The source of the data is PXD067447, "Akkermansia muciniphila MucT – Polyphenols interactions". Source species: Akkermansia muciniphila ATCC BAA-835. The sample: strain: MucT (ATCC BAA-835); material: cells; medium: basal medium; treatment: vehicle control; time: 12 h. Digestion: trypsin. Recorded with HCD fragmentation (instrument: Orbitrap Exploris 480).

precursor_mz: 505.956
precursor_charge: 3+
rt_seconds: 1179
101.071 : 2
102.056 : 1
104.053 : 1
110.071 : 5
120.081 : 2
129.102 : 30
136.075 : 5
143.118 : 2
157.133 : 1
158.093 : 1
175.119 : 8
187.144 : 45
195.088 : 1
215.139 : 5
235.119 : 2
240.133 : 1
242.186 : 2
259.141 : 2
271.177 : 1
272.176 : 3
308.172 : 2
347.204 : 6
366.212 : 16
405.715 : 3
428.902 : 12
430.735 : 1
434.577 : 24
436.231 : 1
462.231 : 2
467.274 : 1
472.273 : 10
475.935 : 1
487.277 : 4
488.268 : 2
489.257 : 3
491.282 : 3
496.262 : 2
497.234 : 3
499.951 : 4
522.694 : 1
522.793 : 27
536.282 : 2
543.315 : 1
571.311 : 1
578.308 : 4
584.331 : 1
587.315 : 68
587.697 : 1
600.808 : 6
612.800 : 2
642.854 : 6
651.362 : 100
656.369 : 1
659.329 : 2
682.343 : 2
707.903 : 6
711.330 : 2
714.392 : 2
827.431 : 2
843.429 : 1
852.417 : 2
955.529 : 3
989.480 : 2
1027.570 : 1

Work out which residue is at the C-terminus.
R, that is, arginine.

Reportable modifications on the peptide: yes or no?
No modifications to list.

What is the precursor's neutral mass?
1514.846 Da, obtained as 3 × (m/z − 1.00728).

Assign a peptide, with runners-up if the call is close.
TLKEALELRDTAR
Confidence: near certain

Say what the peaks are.
651.362: y11 2+; 587.315: y10 2+; 187.144: a2; 522.793: y9 2+; 434.577: y11 3+; 366.212: y6 2+; 472.273: b4; 175.119: y1; 642.854: y11-NH3 2+; 707.903: y12 2+; 347.204: y3; 215.139: b2; 487.277: y8 2+; 499.951: parent-H2O 3+; 578.308: y10-H2O 2+; 955.529: y8-H2O; 714.392: y6-NH3; 462.231: y4; 242.186: internal-LK; 430.735: y7 2+; 843.429: y7-NH3; 158.093: y1-NH3; 102.056: Imm-E; 543.315: b5